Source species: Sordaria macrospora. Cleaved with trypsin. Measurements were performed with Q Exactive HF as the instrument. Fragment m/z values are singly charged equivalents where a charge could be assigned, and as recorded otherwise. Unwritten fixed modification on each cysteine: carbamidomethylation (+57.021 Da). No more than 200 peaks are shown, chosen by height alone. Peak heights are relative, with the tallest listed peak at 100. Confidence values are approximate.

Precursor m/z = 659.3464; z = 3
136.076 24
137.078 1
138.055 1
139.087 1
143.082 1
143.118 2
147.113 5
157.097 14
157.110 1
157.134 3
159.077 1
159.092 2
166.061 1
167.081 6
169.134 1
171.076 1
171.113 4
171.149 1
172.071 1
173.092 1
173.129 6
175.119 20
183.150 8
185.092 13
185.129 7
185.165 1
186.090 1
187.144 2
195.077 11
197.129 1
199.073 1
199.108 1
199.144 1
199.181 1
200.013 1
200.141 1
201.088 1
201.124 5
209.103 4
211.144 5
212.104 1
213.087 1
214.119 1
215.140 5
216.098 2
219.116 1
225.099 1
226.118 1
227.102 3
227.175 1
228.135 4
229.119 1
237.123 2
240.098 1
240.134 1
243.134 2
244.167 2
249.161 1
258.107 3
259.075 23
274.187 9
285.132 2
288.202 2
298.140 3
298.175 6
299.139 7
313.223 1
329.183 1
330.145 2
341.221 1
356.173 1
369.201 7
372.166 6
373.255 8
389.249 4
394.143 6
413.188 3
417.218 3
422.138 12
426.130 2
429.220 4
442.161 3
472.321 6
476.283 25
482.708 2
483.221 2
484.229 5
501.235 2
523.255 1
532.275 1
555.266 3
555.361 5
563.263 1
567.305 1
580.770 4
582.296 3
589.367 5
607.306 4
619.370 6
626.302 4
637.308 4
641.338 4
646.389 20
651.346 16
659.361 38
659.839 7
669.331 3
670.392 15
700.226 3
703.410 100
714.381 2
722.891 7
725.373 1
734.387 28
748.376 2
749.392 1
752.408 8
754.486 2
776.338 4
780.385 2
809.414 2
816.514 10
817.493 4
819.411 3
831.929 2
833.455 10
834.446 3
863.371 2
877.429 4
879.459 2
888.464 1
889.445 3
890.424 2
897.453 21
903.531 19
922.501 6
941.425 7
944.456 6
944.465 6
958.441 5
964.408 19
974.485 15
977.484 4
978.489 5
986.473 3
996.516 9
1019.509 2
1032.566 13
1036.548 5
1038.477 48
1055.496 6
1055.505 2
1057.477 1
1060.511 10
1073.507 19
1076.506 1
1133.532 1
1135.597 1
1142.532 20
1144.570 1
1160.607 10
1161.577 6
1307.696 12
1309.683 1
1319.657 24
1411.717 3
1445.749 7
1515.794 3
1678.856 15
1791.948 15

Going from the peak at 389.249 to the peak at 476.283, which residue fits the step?
Gap 87.034: serine (S), residue mass 87.032.

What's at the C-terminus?
Arginine, symbol R.

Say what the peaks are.
136.076	imm. Y
137.078	imm. Y iso1
143.118	int LG-CO
157.097	a2
157.110	y1-H2O
167.081	b2-H2O
171.113	int LG
173.129	int SL-CO
175.119	y1
183.150	int PI-CO
185.092	b2
187.144	int TI-CO
197.129	int TI-H2O
201.124	int SL
209.103	int AH
211.144	int PI
215.140	int TI
228.135	int LGG
240.098	int QE-H2O
258.107	int QE
288.202	y2
298.175	b3
341.221	int LGGI
356.173	int AHF
372.166	int YAH
389.249	y3
476.283	y4
484.229	int AHFQ
532.275	b5
580.770	b10²⁺
589.367	y5
637.308	b11²⁺
641.338	a6
646.389	y6
669.331	b6
703.410	y7
749.392	y14-H2O²⁺
903.531	y9
944.465	b8
1032.566	y10
1055.496	b9-H2O
1073.507	b9
1142.532	b10-H2O
1307.696	y12
1515.794	y14
1678.856	y15
1791.948	y16

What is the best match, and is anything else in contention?
SPIYAHFQESLGGISTIR (confidence 0.99)

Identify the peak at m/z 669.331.
Assignment for m/z 669.331: b6, i.e. the first 6 residues (SPIYAH), charge 1+.